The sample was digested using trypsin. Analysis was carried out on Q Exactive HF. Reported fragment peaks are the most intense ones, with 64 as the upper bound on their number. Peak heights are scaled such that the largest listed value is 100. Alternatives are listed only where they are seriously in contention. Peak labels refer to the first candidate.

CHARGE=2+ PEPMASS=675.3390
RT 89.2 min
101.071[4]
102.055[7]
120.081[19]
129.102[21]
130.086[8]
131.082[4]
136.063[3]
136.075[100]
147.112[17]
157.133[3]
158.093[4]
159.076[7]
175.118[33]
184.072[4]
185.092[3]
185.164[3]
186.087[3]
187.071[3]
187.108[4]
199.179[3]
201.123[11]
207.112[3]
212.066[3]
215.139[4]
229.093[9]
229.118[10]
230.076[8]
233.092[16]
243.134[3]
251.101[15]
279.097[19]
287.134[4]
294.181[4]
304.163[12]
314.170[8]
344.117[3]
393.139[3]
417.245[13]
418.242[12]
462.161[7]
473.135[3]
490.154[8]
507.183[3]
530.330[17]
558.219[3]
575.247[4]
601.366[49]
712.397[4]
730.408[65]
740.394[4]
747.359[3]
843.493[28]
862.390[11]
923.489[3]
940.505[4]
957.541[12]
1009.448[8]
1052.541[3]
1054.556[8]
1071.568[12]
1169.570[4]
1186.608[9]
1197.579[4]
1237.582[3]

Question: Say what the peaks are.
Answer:
y1 +R 175.118
y2 +E 304.163
y3 +I 417.245
y4 +L 530.330
y5 +A 601.366
y6 +E 730.408
y7 +L 843.493
y8 +N 957.541
y10 +DN 1186.608
b2 +YD 279.097
b3 +N 393.139
b4 +N 507.183
y1-NH3 158.093
y2-NH3 287.134
y6-H2O 712.397
y8-NH3 940.505
y9-NH3 1054.556
y10-NH3 1169.570
b4-NH3 490.154
a2 251.101
internal-LE-CO 215.139
internal-NN 229.093
internal-DN 230.076
internal-LE 243.134
internal-LEA 314.170
internal-DNN 344.117
imm. E 102.055
imm. Y 136.075

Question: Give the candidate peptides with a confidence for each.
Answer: YDNNLEALIER
Est. probability: 99%

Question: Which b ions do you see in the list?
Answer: b2, b3 and b4.

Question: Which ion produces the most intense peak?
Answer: Ion imm. Y is the peak at m/z 136.075: the immonium ion of tyrosine.

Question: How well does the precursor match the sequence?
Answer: Computed m/z 675.3384, giving +0.9 ppm error.

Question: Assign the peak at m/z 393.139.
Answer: m/z 393.139 is identified as b3, representing the first 3 residues (YDN), charge 1+.